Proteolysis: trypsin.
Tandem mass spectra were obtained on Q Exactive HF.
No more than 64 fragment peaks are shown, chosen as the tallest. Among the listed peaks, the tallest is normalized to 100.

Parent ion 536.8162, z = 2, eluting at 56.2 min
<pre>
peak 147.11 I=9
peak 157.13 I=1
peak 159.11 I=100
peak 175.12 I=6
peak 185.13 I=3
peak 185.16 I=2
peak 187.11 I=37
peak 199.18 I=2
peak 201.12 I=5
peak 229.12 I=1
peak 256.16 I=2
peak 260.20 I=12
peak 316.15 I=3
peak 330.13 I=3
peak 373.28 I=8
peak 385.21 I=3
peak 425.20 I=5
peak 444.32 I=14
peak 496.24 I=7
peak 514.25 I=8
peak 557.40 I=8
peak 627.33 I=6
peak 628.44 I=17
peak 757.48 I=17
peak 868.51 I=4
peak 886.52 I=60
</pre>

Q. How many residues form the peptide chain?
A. The peptide has 10 residues.

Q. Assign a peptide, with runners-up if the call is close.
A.
1) SVEEALAILK | almost certain, 99%

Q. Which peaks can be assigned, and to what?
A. 147.11 (y1) | 260.20 (y2) | 373.28 (y3) | 444.32 (y4) | 557.40 (y5) | 628.44 (y6) | 757.48 (y7) | 886.52 (y8) | 187.11 (b2) | 316.15 (b3) | 868.51 (y8-18) | 159.11 (a2) | 157.13 (internal-AL-28) | 185.13 (internal-AL) | 201.12 (internal-VE-28) | 229.12 (internal-VE) | 256.16 (internal-ALA) | 330.13 (internal-EEA) | 385.21 (internal-EALA)

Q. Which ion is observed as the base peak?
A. Peak m/z 159.11 -> a2: the first 2 residues (SV), charge 1+, minus CO.

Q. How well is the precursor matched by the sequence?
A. Calculated m/z 536.8161 implies an error of +0.3 ppm.

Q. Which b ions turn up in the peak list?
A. b2 and b3.